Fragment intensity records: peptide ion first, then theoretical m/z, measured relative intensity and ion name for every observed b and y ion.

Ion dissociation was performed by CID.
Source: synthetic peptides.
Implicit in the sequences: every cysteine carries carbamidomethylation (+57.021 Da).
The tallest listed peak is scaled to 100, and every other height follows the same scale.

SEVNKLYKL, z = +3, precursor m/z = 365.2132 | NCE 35
132.102 3 y1
212.134 1 y3(2+)
217.082 22 b2
260.197 1 y2
268.676 3 y4(2+)
279.648 1 b5(2+)
316.150 1 b3
332.723 1 y5(2+)
336.190 2 b6(2+)
389.745 9 y6(2+)
417.721 1 b7(2+)
423.260 6 y3
439.279 100 y7(2+)
481.769 5 b8(2+)
503.800 8 y8(2+)
536.344 2 y4
558.288 1 b5
664.439 1 y5
671.372 1 b6
778.482 1 y6
834.436 1 b7

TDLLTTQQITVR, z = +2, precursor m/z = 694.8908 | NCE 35
217.082 2 b2
274.187 13 y2
330.166 29 b3
375.235 79 y3
423.246 1 y7(2+)
443.250 20 b4
488.319 19 y4
530.311 7 y9(2+)
544.298 30 b5
586.854 31 y10(2+)
616.378 29 y5
644.367 5 y11(2+)
645.345 6 b6
744.436 30 y6
773.404 10 b7
845.484 43 y7
901.463 15 b8
946.532 100 y8
1014.547 49 b9
1059.616 26 y9
1115.594 15 b10
1172.700 3 y10
1214.663 18 b11

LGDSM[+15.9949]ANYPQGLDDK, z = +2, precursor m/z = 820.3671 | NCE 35
262.140 4 y2
286.140 1 b3
373.172 1 b4
377.167 9 y3
468.227 1 y8(2+)
490.251 3 y4
520.207 3 b5
525.249 1 y9(2+)
547.272 15 y5
591.244 4 b6
634.285 1 y11(2+)
675.331 3 y6
677.801 6 y12(2+)
705.287 7 b7
735.314 2 y13(2+)
763.825 3 y14(2+)
772.384 100 y7
868.351 19 b8
935.447 30 y8
965.403 1 b9
1049.490 18 y9
1093.462 6 b10
1120.527 21 y10
1150.483 2 b11
1263.567 9 b12
1267.562 4 y11
1354.594 1 y12
1378.594 7 b13
1469.621 1 y13
1493.621 3 b14
1526.643 1 y14

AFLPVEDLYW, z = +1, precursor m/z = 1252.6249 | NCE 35
368.160 1 y2
429.250 1 b4
481.245 1 y3
528.318 1 b5
596.271 1 y4
657.361 4 b6
725.314 6 y5
772.388 12 b7
824.383 2 y6
885.472 33 b8
921.435 35 y7
1034.519 12 y8
1048.535 100 b9
1181.588 1 y9

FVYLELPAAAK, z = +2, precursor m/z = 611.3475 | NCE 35
218.150 2 y2
229.142 1 y5(2+)
247.144 22 b2
289.187 1 y3
350.205 1 y7(2+)
360.224 1 y4
410.207 23 b3
457.277 31 y5
488.279 29 y9(2+)
523.292 23 b4
537.813 1 y10(2+)
570.361 36 y6
652.334 23 b5
699.404 67 y7
765.418 24 b6
812.488 36 y8
862.471 1 b7
933.508 1 b8
975.551 100 y9
1004.545 5 b9
1074.619 1 y10
1075.582 3 b10

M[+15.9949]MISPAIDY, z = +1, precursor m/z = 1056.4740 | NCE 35
297.108 1 y2
392.167 3 b3
410.192 2 y3
479.199 9 b4
481.229 1 y4
576.252 3 b5
578.282 100 y5
647.289 26 b6
665.314 26 y6
760.373 96 b7
778.398 12 y7
875.400 47 b8
909.439 1 y8

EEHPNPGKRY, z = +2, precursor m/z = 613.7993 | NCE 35
304.127 1 b5(2+)
338.182 5 y2
396.151 30 b3
416.227 11 y7(2+)
445.212 1 b8(2+)
466.277 1 y3
484.757 64 y8(2+)
493.204 1 b4
523.262 17 b9(2+)
523.299 17 y4
549.278 18 y9(2+)
607.247 5 b5
620.352 18 y5
704.300 1 b6
734.394 8 y6
761.321 1 b7
831.447 100 y7
889.416 1 b8

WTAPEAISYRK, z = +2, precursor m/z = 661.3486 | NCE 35
288.134 8 b2
303.214 4 y2
359.171 3 b3
369.219 3 y6(2+)
456.224 3 b4
466.277 5 y3
482.267 26 y8(2+)
517.785 77 y9(2+)
553.309 21 y4
568.309 100 y10(2+)
585.267 30 b5
588.296 12 b10(2+)
656.304 1 b6
666.393 8 y5
737.430 13 y6
769.388 6 b7
856.420 2 b8
866.473 4 y7
963.526 88 y8
1019.483 1 b9
1034.563 28 y9
1135.611 5 y10
1175.584 8 b10

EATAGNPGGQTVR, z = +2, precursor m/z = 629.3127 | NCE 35
201.087 1 b2
274.187 3 y2
302.135 2 b3
309.172 2 y6(2+)
357.698 1 y7(2+)
373.172 2 b4
375.235 6 y3
414.720 1 y8(2+)
430.193 2 b5
443.230 2 y9(2+)
478.749 7 y10(2+)
503.294 3 y4
529.273 20 y11(2+)
544.236 14 b6
560.315 6 y5
564.791 2 y12(2+)
617.337 5 y6
698.310 2 b8
714.389 100 y7
755.332 1 b9
828.432 12 y8
883.390 2 b10
885.454 20 y9
956.491 12 y10
984.438 1 b11
1057.538 1 y11
1083.506 2 b12
1128.576 1 y12

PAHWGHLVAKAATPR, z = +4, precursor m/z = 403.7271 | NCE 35
153.582 1 b3(2+)
169.097 6 b2
175.119 4 y1
187.113 1 y3(2+)
215.134 1 y6(3+)
222.632 1 y4(2+)
229.443 1 b6(3+)
258.150 4 y5(2+)
267.138 1 b7(3+)
272.172 15 y2
275.132 4 b5(2+)
300.161 2 b8(3+)
306.156 6 b3
309.531 2 y9(3+)
322.198 6 y6(2+)
323.840 3 b9(3+)
343.662 17 b6(2+)
355.217 12 y10(3+)
357.716 10 y7(2+)
366.538 7 b10(3+)
373.219 18 y3
374.224 11 y11(3+)
390.217 19 b11(3+)
400.204 1 b7(2+)
407.251 1 y8(2+)
413.896 4 b12(3+)
436.251 11 y12(3+)
444.257 21 y4
447.579 6 b13(3+)
449.738 10 b8(2+)
463.793 29 y9(2+)
481.937 100 y13(3+)
485.256 20 b9(2+)
492.235 7 b4
515.294 24 y5
532.322 5 y10(2+)
549.257 30 b5
549.304 30 b10(2+)
560.833 10 y11(2+)
584.822 2 b11(2+)
620.341 1 b12(2+)
643.389 2 y6
653.873 15 y12(2+)
686.316 6 b6
714.426 3 y7
799.400 1 b7
813.494 1 y8
898.468 2 b8
926.578 1 y9
969.505 3 b9

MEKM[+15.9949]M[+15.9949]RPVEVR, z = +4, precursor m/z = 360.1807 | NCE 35
137.597 2 y2(2+)
175.119 22 y1
195.096 4 b3(2+)
202.119 3 y3(2+)
251.653 2 y4(2+)
252.489 1 y6(3+)
261.090 39 b2
268.614 6 b4(2+)
274.187 100 y2
280.457 9 b6(3+)
300.179 16 y5(2+)
301.501 11 y7(3+)
312.808 14 b7(3+)
342.132 26 b5(2+)
378.230 21 y6(2+)
389.185 63 b3
403.230 56 y3
420.182 15 b6(2+)
421.868 12 b10(3+)
451.747 34 y7(2+)
468.709 4 b7(2+)
502.298 6 y4
518.243 21 b8(2+)
525.265 52 y8(2+)
536.221 2 b4
582.764 8 b9(2+)
589.313 2 y9(2+)
599.351 11 y5
632.298 1 b10(2+)
683.256 1 b5
755.452 1 y6
839.357 1 b6
902.488 1 y7

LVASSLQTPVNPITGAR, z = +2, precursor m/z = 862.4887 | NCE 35
246.156 1 y2
284.197 1 b3
303.178 3 y3
371.229 1 b4
404.225 5 y4
414.240 1 y8(2+)
458.261 2 b5
513.291 1 y10(2+)
517.309 1 y5
571.345 9 b6
577.320 1 y11(2+)
614.362 25 y6
633.862 1 y12(2+)
677.378 1 y13(2+)
699.404 16 b7
720.894 6 y14(2+)
728.405 16 y7
756.412 12 y15(2+)
800.451 32 b8
827.473 3 y8
897.504 1 b9
924.526 100 y9
996.572 7 b10
1025.574 49 y10
1110.615 11 b11
1153.632 27 y11
1207.668 1 b12
1266.716 6 y12
1320.752 3 b13
1353.749 3 y13
1421.800 3 b14
1440.781 1 y14
1478.821 1 b15
1511.818 1 y15
1549.858 2 b16

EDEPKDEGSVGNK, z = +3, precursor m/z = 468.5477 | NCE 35
147.113 1 y1
209.126 9 y4(2+)
245.077 2 b2
252.642 7 y5(2+)
261.156 2 y2
281.153 7 y6(2+)
300.137 1 b5(2+)
318.177 56 y3
345.674 1 y7(2+)
374.119 1 b3
403.188 1 y8(2+)
417.246 27 y4
422.172 1 b7(2+)
450.683 38 b8(2+)
471.172 3 b4
494.199 1 b9(2+)
504.278 12 y5
515.762 100 y10(2+)
543.733 2 b10(2+)
561.299 14 y6
580.283 6 y11(2+)
629.265 1 b12(2+)
637.797 2 y12(2+)
690.342 1 y7
714.294 1 b6
805.369 2 y8
843.337 1 b7
900.358 1 b8
933.464 1 y9
987.390 1 b9